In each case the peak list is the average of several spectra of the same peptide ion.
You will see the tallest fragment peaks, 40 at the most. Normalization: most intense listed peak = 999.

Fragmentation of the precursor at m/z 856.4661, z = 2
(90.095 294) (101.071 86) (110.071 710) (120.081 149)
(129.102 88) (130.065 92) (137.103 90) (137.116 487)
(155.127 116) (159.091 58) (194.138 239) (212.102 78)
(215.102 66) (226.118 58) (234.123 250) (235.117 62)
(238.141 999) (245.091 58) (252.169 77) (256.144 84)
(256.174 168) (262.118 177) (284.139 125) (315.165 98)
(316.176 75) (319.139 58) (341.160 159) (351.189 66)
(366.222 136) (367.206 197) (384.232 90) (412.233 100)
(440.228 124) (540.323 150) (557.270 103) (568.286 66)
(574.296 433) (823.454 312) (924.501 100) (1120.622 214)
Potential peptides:
  NFGK[Label:13C(6)15N(2)]HPVTPWGVQTK[Label:13C(6)15N(2)] | 99%
Mods: a heavy SILAC label on K4 and a heavy SILAC label on K15 | Explained intensity: 69% | From protein: Large ribosomal subunit protein uL2 (rplB, P60422) | Order not fixed by the main ion series: N1-F2, K4-H5, P6-V7, P9-W10, G11-V12
Interpreted peaks: 110.07 [immonium H] | 137.12 [y(1)-H2O] | 574.30 [b(5)-H2O] | 823.45 [y(7)] | 234.12 [a(2)] | 194.14 [int(GK[Label:13C(6)15N(2)])] | 1120.62 [y(10)] | 367.21 [y(3)-NH3] | 262.12 [b(2)] | 256.17 [y(2)] | 341.16 [int(PWG)] | 540.32 [y(5)] | 120.08 [immonium F] | 366.22 [y(3)-H2O] | 284.14 [int(PW)] | 440.23 [int(PWGV)] | 155.13 [y(1)] | 412.23 [y(7)++] | 924.50 [y(8)] | 384.23 [y(3)] | 101.07 [immonium Q] | 256.14 [int(PW-CO)] | 568.29 [int(PWGVQ)] | 235.12 [int(HP)] | 159.09 [immonium W] | 319.14 [b(3)] | 245.09 [b(2)-NH3]

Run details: Taxon: Escherichia coli. Dissociation method: HCD.